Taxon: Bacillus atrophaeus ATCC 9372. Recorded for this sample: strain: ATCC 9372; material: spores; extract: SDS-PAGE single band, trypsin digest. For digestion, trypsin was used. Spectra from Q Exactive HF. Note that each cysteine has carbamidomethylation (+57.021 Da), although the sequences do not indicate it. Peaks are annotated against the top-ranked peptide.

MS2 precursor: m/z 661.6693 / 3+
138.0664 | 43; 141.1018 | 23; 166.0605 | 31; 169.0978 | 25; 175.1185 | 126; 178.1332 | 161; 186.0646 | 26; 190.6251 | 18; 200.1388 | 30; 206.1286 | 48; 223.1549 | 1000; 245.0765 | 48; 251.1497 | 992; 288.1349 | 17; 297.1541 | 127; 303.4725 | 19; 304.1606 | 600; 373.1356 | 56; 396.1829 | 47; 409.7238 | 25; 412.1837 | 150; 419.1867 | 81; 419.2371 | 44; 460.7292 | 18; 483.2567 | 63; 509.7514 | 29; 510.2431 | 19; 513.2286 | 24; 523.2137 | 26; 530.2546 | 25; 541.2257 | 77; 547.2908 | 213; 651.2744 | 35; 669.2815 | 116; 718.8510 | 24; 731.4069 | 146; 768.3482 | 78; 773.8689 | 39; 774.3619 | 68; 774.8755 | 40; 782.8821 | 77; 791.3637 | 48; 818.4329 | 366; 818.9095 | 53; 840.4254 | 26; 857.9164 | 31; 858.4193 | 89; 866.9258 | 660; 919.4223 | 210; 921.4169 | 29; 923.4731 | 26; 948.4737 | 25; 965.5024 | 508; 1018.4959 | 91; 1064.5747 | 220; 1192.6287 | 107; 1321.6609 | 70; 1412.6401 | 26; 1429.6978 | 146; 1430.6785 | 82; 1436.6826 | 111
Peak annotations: 223.1549 (a2) | 251.1497 (b2) | 866.9258 (y15(2+)) | 304.1606 (y2) | 965.5024 (y8) | 818.4329 (y7) | 1064.5747 (y9) | 547.2908 (b5) | 919.4223 (b8) | 412.1837 (int PAQD) | 731.4069 (y6) | 297.1541 (int PAQ) | 175.1185 (y1) | 669.2815 (int PAQDEQ) | 1436.6826 (y12) | 1192.6287 (y10) | 1018.4959 (b9) | 858.4193 (y15-NH3(2+)) | 419.1867 (y3) | 782.8821 (y13(2+)) | 541.2257 (int PAQDE) | 1321.6609 (y11) | 774.3619 (y13-NH3(2+)) | 483.2567 (y8(2+)) | 373.1356 (int QDE) | 245.0765 (int DE) | 791.3637 (b7) | 396.1829 (b7(2+)) | 419.2371 (b4) | 773.8689 (y13-H2O(2+)) | 857.9164 (y15-H2O(2+)) | 509.7514 (b9(2+)) | 923.4731 (y16(2+)) | 840.4254 (b15(2+)) | 948.4737 (y8-NH3) | 169.0978 (int PA) | 409.7238 (y7(2+)) | 530.2546 (y4-NH3) | 718.8510 (b13(2+)) | 141.1018 (int PA-CO)
Candidate: HLPAQDEQVFSAIKDER
Posterior probability: 99%
Other contenders: none close
Error: +0.2 ppm
Share of listed intensity explained: 88%
Bond coverage: 14 of 16
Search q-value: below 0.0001
Species: Bacillus atrophaeus